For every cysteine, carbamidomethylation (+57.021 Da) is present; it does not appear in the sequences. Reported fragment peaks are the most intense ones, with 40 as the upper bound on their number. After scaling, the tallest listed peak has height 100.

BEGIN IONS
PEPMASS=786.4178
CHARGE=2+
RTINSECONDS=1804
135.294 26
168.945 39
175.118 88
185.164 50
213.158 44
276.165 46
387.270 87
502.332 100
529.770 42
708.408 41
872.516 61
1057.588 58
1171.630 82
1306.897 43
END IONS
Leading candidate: ISAENGQQEILITR
Est. probability: 0.90
PTMs: none
Chemical formula: C66H114N20O24
Precursor mass error: -6.6 ppm
Explained intensity: 54%
Bond coverage: 6 of 13
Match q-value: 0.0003
Protein's organism: Flavobacterium johnsoniae
Precursor neutral mass: 1570.821 Da
Order not fixed by the main ion series: I1-E4, G6-Q7, Q8-I10
Peak assignments: 175.118 is y1, 276.165 is y2, 502.332 is y4, 872.516 is y7, 1057.588 is y9, 1171.630 is y10

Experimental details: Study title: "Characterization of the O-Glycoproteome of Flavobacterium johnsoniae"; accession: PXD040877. The analysed material came from Flavobacterium johnsoniae UW101. The sample: strain: UW101; material: soluble fraction; extract: SDS-PAGE gel bands, trypsin digest. Protein digestion was performed with trypsin. The mass spectrometer used for acquisition was Orbitrap Fusion Lumos.